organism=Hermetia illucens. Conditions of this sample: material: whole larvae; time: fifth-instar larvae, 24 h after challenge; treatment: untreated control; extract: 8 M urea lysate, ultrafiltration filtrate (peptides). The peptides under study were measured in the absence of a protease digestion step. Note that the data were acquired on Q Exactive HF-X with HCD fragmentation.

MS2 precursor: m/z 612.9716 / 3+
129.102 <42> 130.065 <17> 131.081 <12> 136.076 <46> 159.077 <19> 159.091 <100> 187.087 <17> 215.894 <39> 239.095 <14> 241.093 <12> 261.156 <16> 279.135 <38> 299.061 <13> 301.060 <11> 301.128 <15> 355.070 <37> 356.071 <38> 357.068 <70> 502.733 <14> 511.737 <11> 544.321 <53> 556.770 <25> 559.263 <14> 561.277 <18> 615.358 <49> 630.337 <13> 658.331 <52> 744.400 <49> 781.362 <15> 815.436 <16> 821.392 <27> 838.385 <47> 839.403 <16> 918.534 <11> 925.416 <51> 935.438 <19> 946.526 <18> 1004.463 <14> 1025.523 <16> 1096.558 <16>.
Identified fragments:
ion	m/z
y5	544.321
b5	658.331
y6	615.358
y7	744.400
imm(Y)	136.076
b6	821.392
b7	935.438
y8	815.436
b8-H2O	1004.463
b4	559.263
b8-H2O++	502.733
a5	630.337
b8++	511.737
Peptide candidates:
- (pyro)-QYRQVYNSAEAGAQIR [99%]
Calculated monoisotopic mass: 1835.8915 Da
Mass error: +0.8 ppm
Backbone bonds with an ion: 8 of 15
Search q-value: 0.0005
Protein: Pupal cuticle protein Edg-78E (HERILL_LOCUS13171, A0A7R8V1E0)
Precursor neutral mass: 1835.893 Da
Order taken from the database: Q1-Q4, G12-R16